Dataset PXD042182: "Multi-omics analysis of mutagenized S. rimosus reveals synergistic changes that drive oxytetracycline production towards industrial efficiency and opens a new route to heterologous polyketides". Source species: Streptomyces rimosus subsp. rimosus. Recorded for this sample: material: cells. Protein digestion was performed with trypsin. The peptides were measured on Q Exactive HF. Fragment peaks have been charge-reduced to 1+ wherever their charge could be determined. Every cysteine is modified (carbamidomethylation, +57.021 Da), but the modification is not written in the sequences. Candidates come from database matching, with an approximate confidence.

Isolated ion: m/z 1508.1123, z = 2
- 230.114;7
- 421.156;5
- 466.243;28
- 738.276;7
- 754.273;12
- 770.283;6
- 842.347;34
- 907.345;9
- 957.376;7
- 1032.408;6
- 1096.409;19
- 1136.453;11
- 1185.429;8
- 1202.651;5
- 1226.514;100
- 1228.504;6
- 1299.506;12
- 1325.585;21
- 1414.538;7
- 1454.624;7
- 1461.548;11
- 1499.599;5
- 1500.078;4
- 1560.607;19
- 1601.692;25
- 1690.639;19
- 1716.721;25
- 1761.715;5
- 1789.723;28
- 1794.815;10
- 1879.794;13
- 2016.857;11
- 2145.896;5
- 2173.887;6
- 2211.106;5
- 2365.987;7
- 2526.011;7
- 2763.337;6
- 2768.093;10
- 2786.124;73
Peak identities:
466.243 y4
842.347 y7 +TCD
957.376 y8 +D
1226.514 y11 +PTA
1325.585 y12 +V
1454.624 y13 +E
1601.692 y14 +F
1716.721 y15 +D
1879.794 y16 +Y
2016.857 y17 +H
2145.896 y18 +E
2365.987 y20 +GY
2526.011 y21 +C
2786.124 y23 +PY
230.114 b2 +TQ
1136.453 b9
1299.506 b10 +Y
1414.538 b11 +D
1690.639 b13 +FE
1789.723 b14 +V
2173.887 b18
2768.093 y23-H2O
1499.599 prec-NH3^2
421.156 int PYC
770.283 int PYCGYE
Best match: TQPYCGYEHYDFEVPTADTCDAYGR (confidence 0.99)
Mods: only the fixed ones
Explained intensity: 78%
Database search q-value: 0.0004
From protein: NADH-quinone oxidoreductase subunit D (nqo3, A0ABY3Z3V3)
Position in protein: 266-290
Neutral mass: 3014.210 Da
Order not shown by the fragments: T1-Q2, P3-Y4, G6-Y7, P15-A17, T19-D21, A22-R25